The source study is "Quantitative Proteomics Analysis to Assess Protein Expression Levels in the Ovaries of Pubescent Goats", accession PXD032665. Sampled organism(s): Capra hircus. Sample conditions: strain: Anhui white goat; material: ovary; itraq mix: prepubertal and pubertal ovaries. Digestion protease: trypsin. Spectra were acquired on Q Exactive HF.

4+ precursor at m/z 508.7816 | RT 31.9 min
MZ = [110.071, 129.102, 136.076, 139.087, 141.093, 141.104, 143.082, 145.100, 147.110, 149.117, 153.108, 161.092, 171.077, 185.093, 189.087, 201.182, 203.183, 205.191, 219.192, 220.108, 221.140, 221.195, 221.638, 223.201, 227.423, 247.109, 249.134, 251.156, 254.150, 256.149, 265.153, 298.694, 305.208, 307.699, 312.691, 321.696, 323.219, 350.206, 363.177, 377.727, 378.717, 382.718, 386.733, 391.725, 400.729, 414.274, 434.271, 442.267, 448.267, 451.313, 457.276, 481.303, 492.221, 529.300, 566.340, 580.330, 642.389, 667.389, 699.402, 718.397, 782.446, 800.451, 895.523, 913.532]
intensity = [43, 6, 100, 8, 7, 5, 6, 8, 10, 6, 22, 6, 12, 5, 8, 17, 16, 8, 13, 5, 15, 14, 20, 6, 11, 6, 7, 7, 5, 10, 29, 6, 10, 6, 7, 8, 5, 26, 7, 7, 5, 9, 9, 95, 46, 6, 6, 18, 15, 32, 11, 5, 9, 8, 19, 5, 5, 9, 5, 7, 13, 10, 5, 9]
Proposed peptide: [iTRAQ8plex]-HSLGTLYTTSTDK[iTRAQ8plex]
Chance of being right: 99%
Mods: an iTRAQ 8-plex tag on the N-terminus and an iTRAQ 8-plex tag on K13
Formula: C75[13C]14H146N22[15N]2O29
Calculated mass: 2031.1098 Da
Error: -6.1 ppm
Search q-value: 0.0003
Precursor neutral mass: 2031.097 Da
Matched peaks: 110.07 H immonium, 136.08 Y immonium, 161.09 int TS-CO, 171.08 int TS-H2O, 189.09 int TS, 221.64 b1^2, 256.15 b2-H2O^2, 265.15 b2^2, 305.21 intact tag, 312.69 b3-H2O^2, 321.70 b3^2, 350.21 b4^2, 391.73 b5-H2O^2, 400.73 b5^2, 414.27 a1, 442.27 b1, 448.27 b6-H2O^2, 451.31 y1, 457.28 b6^2, 529.30 b2, 566.34 y2, 642.39 b3, 667.39 y3, 699.40 b4, 782.45 b5-H2O, 800.45 b5, 895.52 b6-H2O, 913.53 b6